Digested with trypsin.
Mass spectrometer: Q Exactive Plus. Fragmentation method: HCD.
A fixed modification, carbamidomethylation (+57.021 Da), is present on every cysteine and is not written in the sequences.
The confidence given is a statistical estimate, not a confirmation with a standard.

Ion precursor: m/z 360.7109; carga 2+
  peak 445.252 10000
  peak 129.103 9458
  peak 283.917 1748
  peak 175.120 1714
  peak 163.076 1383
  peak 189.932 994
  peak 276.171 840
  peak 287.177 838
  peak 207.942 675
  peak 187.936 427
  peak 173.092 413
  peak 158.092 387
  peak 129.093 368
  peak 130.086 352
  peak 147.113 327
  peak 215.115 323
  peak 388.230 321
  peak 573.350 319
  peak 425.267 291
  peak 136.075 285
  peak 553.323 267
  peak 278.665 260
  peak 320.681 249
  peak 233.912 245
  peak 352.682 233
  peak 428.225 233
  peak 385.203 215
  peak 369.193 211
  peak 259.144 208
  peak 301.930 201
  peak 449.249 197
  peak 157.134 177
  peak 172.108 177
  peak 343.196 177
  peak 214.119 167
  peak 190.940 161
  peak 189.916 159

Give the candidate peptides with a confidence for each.
  FKGGVGR (confidence 95%)

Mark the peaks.
- y1-NH3, 158.092
- y1, 175.120
- internal GGV, 214.119
- y2-NH3, 215.115
- b2-NH3, 259.144
- b2, 276.171
- y6-NH3++, 278.665
- y6++, 287.177
- y4, 388.230
- y5-NH3, 428.225
- y5, 445.252
- y6, 573.350

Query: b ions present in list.
b2.

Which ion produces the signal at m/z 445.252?
It is y5 at m/z 445.252: the last 5 residues (GGVGR), charge 1+.

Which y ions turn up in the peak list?
y1, y4, y5 and y6.

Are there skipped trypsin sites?
1 found, after K2.